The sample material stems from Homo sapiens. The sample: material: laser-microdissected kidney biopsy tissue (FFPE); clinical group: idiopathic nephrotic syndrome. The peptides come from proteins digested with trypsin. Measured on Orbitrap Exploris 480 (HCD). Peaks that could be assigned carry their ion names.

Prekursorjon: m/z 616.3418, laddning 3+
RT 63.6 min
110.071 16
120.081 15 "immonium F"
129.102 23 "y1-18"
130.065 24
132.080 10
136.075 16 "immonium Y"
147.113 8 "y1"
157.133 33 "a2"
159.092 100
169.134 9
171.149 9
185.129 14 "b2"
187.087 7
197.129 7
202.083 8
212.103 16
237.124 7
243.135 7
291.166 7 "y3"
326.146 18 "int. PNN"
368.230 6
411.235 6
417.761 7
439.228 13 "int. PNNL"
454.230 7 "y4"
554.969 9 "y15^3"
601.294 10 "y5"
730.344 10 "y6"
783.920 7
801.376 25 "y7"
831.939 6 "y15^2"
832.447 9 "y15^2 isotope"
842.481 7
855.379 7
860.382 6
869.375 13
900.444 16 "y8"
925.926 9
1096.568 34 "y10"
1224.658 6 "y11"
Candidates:
- LAPNNLKPVVAEFYGSK (confidence 0.99)
Elemental formula: C86H135N21O24
Precursor error: +2.5 ppm
Bonds covered: 10 of 16
From protein: Serotransferrin (TF, P02787)
Residues: 91-107
Order not fixed by the main ion series: L1-A2, P3-L6, P8-V9, G15-S16